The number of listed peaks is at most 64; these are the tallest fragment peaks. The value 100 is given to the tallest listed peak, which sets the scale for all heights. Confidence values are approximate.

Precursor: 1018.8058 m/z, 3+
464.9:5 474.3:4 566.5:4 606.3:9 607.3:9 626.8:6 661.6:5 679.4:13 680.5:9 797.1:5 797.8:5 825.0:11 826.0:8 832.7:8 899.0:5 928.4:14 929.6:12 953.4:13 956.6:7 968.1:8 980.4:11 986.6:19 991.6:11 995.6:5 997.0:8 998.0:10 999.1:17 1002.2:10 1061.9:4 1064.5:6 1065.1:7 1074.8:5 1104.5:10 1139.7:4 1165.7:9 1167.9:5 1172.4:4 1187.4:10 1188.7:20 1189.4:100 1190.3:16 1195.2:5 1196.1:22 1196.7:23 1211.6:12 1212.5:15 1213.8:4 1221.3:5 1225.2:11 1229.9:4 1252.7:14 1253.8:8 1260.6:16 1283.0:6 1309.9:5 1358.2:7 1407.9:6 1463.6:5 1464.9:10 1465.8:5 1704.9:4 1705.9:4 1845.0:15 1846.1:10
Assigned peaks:
ion	m/z
y10++	464.9
y13++	606.3
b8	679.4
y18++	825.0
y10	928.4
y20-H2O++	953.4
b12	1074.8
y25++	1188.7
y13	1211.6
b27-H2O++ or b27-NH3++	1212.5
b27++	1221.3
y27++	1252.7
b14-H2O	1260.6
b16	1463.6
Match: GLPGP(+15.99)P(+15.99)GAP(+15.99)GPQGFQGPPGEPGEP(+15.99)GGSGPMGPR
P(correct): 25%
Other possibilities: GLP(+15.99)GPP(+15.99)GAP(+15.99)GPQGFQGPPGEPGEPGGSGPMGP(+15.99)R (10%)
These differ only in where the modification sits.
Observed mass: 3053.396 Da

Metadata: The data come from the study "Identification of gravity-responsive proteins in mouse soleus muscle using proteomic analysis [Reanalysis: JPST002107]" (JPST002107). Taxonomy: Mus musculus. Conditions of this sample: strain: C57BL/6J; material: soleus muscle; treatment: hypergravity. Digestion of the proteins employed trypsin. Note that the instrument was LTQ Orbitrap Elite. The fragment scans are low resolution (about ±0.5 m/z).